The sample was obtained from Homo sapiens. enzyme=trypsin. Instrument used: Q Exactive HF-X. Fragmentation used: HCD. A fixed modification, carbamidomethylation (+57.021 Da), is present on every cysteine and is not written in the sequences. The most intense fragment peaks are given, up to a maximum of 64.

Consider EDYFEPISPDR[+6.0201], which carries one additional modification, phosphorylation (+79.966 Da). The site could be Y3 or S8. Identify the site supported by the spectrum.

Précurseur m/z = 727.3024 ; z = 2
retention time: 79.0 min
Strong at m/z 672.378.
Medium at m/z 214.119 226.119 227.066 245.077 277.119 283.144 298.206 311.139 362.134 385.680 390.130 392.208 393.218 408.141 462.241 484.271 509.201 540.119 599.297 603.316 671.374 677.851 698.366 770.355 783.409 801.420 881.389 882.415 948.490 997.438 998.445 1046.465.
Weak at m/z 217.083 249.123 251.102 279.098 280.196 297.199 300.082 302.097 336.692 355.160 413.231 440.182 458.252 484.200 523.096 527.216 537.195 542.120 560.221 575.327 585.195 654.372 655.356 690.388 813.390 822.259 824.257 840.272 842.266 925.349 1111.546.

The answer is S8, corresponding to EDYFEPIS[+79.9663]PDR[+6.0201]. ion(s): y6++ at 385.680, b3+ at 408.141 and y6+ at 770.355 | fits: S8 | does not fit: Y3.

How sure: 99%
Ion assignments: 217.083 (a2+); 227.066 (b2-H2O+); 245.077 (b2+); 249.123 (int. FE-CO); 251.102 (int. DY-CO); 277.119 (int. FE); 279.098 (int. DY); 283.144 (int. YF-CO); 311.139 (int. YF); 336.692 (y6-H3PO4++); 385.680 (y6++); 390.130 (b3-H2O+); 393.218 (y3+); 408.141 (b3+); 440.182 (int. YFE); 462.241 (y4-H3PO4+); 537.195 (b4-H2O+); 560.221 (y4+); 575.327 (y5-H3PO4+); 672.378 (y6-H3PO4+); 770.355 (y6+); 801.420 (y7-H3PO4+); 881.389 (y7-H2O+); 948.490 (y8-H3PO4+); 1046.465 (y8+); 1111.546 (y9-H3PO4+)